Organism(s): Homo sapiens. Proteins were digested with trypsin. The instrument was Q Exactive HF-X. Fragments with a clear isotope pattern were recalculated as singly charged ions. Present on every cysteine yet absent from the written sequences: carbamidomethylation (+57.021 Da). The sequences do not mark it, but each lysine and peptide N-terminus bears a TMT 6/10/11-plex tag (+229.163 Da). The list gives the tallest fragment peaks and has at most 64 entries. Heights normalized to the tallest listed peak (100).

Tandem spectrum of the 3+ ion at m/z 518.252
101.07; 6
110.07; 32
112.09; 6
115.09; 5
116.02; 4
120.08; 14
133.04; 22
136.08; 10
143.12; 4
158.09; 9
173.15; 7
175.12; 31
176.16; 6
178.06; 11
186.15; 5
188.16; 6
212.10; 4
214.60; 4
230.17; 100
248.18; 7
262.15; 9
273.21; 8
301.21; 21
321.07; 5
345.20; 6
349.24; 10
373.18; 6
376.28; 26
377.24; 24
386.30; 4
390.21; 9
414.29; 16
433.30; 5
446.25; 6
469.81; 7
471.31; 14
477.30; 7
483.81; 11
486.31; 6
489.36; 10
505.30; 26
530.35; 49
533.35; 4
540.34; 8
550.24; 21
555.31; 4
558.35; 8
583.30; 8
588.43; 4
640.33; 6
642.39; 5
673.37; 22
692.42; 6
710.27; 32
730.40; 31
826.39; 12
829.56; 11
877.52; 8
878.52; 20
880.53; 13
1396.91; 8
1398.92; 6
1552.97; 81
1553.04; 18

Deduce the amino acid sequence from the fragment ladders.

The neutral mass calculated from the precursor m/z 518.252 and charge 3+ is 1551.734 Da.

y ions read from the C-terminal end; the starting point is water plus a proton (19.018):
y1 175.12: +156.10 = R
y2 262.15: +87.03 = S
y3 390.21: +128.06 = Q
y4 550.24: +160.03 = C(+57.02)
y5 710.27: +160.03 = C(+57.02)
MH+ - last y ion: 842.47 = a stretch of undetermined residues

Take a proton (1.007) as the start and read the b series from the N-terminus:
b1 301.21: +300.20 = A with the terminal +229.16
b2 414.29: +113.08 = L/I
b3 471.31: +57.02 = G
b4 558.35: +87.04 = S
b5 673.37: +115.02 = D
b6 730.40: +57.03 = G

Joining the ladders at b 730.40 and y 710.27: 113.08 = L/I

For the matched peptide, AIGSDGLCCQSR, the calculated mass is 1551.734 Da. The ladders do not distinguish L from I.

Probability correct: 99%
Matched peaks: 175.12 is y1 | 262.15 is y2 | 390.21 is y3 | 550.24 is y4 | 710.27 is y5 | 301.21 is b1 | 414.29 is b2 | 471.31 is b3 | 558.35 is b4 | 673.37 is b5 | 730.40 is b6 | 158.09 is y1-NH3 | 373.18 is y3-NH3 | 540.34 is b4-H2O | 273.21 is a1 | 386.30 is a2 | 530.35 is a4 | 101.07 is imm(Q) | 112.09 is imm(R-NH3) | 133.04 is imm(C(cam)) | 230.17 is whole tag